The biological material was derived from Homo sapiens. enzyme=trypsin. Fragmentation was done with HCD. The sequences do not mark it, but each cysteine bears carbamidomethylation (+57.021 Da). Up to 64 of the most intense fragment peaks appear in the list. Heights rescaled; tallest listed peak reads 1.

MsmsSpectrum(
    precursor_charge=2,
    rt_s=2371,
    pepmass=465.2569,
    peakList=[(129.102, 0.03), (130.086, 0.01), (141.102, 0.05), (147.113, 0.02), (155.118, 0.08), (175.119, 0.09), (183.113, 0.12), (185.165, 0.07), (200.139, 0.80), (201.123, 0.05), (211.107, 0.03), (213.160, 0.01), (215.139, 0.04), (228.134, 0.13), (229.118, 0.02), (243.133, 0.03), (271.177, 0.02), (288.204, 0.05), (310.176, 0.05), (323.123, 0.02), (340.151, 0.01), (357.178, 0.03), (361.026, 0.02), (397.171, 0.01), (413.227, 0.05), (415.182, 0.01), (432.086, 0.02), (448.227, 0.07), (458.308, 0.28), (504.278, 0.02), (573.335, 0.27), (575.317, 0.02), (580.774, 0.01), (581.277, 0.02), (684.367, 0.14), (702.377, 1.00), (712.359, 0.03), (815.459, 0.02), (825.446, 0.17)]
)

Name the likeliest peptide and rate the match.
NIEN[+0.9840]GLIR - 99%

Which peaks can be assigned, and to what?
y(6)	702.377
a(2)	200.139
y(4)	458.308
y(5)	573.335
y(6)-H2O	684.367
b(2)	228.134
y(1)	175.119
y(2)	288.204
internal-IE-CO	215.139
internal-IE	243.133
b(2)-NH3	211.107
b(3)	357.178
y(2)-NH3	271.177
y(7)	815.459
b(3)-NH3	340.151
internal-IEN[+0.9840]G	415.182

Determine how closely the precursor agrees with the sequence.
theoretical_mz=465.2562; error=+1.6 ppm.

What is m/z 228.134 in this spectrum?
The peak at m/z 228.134 is the ion b(2), which here means the first 2 residues (NI), charge 1+.